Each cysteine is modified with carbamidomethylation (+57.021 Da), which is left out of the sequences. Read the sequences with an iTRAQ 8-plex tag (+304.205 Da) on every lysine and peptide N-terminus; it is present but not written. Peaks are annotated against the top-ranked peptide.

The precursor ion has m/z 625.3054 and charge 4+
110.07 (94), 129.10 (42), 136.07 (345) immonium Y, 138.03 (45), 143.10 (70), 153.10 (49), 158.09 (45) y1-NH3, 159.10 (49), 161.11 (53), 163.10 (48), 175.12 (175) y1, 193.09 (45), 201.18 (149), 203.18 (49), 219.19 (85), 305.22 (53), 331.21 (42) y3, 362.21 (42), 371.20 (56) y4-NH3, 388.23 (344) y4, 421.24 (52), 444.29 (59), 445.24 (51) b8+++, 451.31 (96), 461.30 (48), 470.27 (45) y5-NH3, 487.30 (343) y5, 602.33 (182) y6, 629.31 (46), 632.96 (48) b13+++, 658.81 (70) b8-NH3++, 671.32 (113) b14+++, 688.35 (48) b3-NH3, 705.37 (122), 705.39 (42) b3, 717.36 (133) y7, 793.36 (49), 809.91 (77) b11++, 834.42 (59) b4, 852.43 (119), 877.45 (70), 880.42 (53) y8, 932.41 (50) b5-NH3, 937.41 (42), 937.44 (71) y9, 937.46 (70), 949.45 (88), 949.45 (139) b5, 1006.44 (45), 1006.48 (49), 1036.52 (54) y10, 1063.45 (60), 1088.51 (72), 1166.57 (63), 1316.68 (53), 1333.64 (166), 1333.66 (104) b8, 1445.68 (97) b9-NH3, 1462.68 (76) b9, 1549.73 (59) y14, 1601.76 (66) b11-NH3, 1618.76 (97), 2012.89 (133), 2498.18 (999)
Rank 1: REDEN[Deamidated]RLDEVGYDDVGGVR (0.95)
Monoisotopic mass: 2497.1988 Da
Precursor error: -2.5 ppm
Bonds covered: 13 of 18
Observed mass: 2497.192 Da
Order taken from the database: R1-D3, R6-D8, G17-V18

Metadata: The sample under study is from Arachis hypogaea. Sample conditions: run type: fraction series; material: shell; extract: high-pH reversed-phase peptide fraction; itraq channels: mixed treatment conditions. Protein cleavage by trypsin. The mass spectrometer used for acquisition was TripleTOF 5600.